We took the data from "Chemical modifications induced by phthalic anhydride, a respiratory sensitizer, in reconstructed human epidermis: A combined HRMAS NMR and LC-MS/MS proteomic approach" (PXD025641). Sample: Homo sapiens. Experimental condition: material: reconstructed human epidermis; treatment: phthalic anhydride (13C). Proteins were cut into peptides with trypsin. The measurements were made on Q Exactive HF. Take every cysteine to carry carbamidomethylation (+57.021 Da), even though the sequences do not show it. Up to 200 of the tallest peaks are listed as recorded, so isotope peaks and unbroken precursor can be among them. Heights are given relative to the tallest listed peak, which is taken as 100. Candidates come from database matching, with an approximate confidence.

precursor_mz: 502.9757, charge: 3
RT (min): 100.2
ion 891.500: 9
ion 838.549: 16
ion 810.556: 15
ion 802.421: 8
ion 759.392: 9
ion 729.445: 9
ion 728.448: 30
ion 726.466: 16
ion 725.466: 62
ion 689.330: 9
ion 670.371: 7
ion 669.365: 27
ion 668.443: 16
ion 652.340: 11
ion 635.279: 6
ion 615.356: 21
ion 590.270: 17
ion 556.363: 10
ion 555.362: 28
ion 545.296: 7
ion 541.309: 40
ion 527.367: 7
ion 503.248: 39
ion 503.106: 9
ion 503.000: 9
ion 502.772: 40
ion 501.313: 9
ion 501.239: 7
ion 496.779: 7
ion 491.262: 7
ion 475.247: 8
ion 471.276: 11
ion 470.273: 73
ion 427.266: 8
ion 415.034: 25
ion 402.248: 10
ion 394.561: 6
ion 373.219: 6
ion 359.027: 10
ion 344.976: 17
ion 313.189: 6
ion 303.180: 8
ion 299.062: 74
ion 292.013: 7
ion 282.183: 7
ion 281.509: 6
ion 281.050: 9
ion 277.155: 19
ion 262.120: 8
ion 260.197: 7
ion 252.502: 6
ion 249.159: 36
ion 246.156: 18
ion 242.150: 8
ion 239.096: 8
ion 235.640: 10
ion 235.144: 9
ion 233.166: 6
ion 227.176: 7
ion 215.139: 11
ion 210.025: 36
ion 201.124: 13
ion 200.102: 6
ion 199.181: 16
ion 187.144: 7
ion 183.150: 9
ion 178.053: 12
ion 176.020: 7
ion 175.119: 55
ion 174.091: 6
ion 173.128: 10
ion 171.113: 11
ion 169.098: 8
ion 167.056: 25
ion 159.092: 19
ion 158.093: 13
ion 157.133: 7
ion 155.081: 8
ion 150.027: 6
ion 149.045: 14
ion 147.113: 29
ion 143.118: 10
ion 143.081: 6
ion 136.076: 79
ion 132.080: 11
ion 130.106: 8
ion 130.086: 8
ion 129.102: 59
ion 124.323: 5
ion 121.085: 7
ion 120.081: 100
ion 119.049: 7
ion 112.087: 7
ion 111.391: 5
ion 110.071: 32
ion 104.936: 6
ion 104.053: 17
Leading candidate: RLATLLGLQAPPTR
Confidence in the match: 0.99
Modified residues: none
Molecular formula: C67H119N21O18
Precursor mass error: +0.7 ppm
Cleavages seen: 8 of 13
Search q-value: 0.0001
Stretches of unproven order: R1-L5, P12-T13
Peak identities: 175.119 -> y1 | 373.219 -> y3 | 470.273 -> y4 | 235.640 -> y4++ | 541.309 -> y5 | 669.365 -> y6 | 555.362 -> b5 | 668.443 -> b6 | 725.466 -> b7 | 838.549 -> b8 | 158.093 -> y1-NH3 | 652.340 -> y6-NH3 | 527.367 -> a5 | 810.556 -> a8 | 313.189 -> LQA internal | 112.087 -> immonium R-NH3 | 471.276 -> y4 isotope | 556.363 -> b5 isotope | 670.371 -> y6 isotope | 726.466 -> b7 isotope